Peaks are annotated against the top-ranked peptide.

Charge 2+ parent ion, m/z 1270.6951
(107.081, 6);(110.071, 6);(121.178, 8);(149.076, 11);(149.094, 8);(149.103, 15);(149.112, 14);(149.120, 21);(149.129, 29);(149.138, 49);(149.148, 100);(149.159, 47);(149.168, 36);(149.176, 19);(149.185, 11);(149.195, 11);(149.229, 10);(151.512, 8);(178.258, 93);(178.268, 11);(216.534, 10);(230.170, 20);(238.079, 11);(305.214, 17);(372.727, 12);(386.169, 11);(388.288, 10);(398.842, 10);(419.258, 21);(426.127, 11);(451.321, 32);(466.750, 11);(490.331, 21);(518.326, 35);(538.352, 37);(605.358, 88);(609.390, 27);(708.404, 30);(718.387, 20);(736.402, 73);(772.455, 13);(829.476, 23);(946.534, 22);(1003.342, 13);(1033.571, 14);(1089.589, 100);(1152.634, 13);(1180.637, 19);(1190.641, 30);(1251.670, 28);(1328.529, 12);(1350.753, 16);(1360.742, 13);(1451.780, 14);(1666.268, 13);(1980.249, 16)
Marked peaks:
- y1 +K(tmtpro), 451.321
- y2 +S, 538.352
- y3 +A, 609.390
- y4 +Y, 772.455
- y5 +G, 829.476
- y7 +PY, 1089.589
- y8 +T, 1190.641
- y10 +AV, 1360.742
- b2 +(tmtpro)-GG, 419.258
- b3 +V, 518.326
- b4 +S, 605.358
- b5 +M, 736.402
- b7 +PL, 946.534
- b8 +S, 1033.571
- b9 +F, 1180.637
- b10 +A, 1251.670
- b11 +V, 1350.753
- b12 +T, 1451.780
- b5-H2O, 718.387
- a3, 490.331
- a5, 708.404
- tag ion, 305.214
Best hit: (tmtpro)-GGVSMPLSFAVTPYGYASK(tmtpro) (confident, 99%)
PTMs: a TMTpro tag on the N-terminus and a TMTpro tag on K19
Elemental formula: C105[13C]14H184N22[15N]4O32S
Precursor mass error: +4.5 ppm
Explained intensity: 50%
Bond coverage: 15 of 18
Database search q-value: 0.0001
Protein: Myomesin-1 (Myom1, Q62234)
Organism: Mus musculus
Observed mass: 2539.376 Da

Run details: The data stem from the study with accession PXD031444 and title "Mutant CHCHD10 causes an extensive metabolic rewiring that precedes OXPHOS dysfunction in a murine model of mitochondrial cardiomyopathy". Source species: Mus musculus. The digesting enzyme was trypsin. Fragment spectra were generated by HCD and measured on Orbitrap Fusion Lumos.